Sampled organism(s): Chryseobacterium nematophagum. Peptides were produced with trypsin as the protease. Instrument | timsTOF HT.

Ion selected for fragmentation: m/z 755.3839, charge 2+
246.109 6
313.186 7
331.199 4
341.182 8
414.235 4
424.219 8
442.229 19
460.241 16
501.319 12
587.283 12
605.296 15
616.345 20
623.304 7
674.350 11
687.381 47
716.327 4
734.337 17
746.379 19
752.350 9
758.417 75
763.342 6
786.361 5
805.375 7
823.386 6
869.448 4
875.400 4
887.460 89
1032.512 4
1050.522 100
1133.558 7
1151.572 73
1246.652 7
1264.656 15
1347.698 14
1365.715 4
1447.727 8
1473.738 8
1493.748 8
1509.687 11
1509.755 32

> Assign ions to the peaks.
y9 (1050.522); y8 (887.460); y7 (758.417); y10 (1151.572); y6 (687.381); p (1509.755); y5 (616.345); p-18^2 (746.379); b5-18 (442.229); b7-18 (734.337); b5 (460.241); y11 (1264.656); b6-18 (605.296); y12-18 (1347.698); y4 (501.319); y12-18^2 (674.350); b7 (752.350); b4-18 (341.182); b6 (623.304); y10-18 (1133.558); y11-18 (1246.652); b8-18 (805.375); b8 (823.386); b3 (246.109); y8-18 (869.448); y12 (1365.715); y9-18 (1032.512)

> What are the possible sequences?
SGTLTYEAADQVVR - 0.99

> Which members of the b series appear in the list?
b3, b5, b6, b7 and b8.

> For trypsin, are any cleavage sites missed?
No, none.

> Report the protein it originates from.
Succinate--CoA ligase [ADP-forming] subunit alpha (sucD, A0A3M7LBH3), residues 154 to 167.